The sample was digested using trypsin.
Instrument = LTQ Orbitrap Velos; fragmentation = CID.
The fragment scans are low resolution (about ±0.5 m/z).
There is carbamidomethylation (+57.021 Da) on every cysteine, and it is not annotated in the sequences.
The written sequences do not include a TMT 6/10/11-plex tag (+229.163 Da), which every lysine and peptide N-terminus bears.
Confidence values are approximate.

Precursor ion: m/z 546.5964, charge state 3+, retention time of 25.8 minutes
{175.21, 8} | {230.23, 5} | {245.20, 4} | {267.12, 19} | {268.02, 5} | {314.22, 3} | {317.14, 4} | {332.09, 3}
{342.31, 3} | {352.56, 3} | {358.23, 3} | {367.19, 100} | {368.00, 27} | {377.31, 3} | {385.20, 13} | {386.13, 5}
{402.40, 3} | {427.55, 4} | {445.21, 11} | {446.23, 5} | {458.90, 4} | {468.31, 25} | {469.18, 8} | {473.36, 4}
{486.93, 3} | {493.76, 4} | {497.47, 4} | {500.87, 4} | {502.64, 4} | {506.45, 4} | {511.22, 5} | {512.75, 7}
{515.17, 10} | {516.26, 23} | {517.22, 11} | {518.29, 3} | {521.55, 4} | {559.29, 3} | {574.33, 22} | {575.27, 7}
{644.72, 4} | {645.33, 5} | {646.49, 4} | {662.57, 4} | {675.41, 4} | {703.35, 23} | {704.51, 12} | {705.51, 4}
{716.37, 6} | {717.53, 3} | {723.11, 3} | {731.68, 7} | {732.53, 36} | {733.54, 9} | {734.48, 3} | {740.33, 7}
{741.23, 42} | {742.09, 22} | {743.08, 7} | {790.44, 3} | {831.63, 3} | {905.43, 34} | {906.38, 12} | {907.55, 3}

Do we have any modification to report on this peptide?
The answer is no.

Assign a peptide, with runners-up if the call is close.
* SQEESDAEMARR (0.99)

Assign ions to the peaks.
175.21 (y1); 402.40 (y3); 267.12 (y4^2); 367.19 (y6^2); 468.31 (y8^2); 317.14 (b1); 445.21 (b2); 574.33 (b3); 703.35 (b4); 790.44 (b5); 905.43 (b6); 732.53 (b11^2); 314.22 (y2-NH3); 385.20 (y3-NH3); 516.26 (y4-NH3); 386.13 (y3-NH3 iso1); 575.27 (b3 iso1); 704.51 (b4 iso1); 906.38 (b6 iso1)

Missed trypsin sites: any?
1, on the C-terminal side of R11.

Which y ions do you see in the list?
y1, y3, y4, y6 and y8.

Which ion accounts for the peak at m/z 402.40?
The ion y3 accounts for m/z 402.40: the last 3 residues (ARR), charge 1+.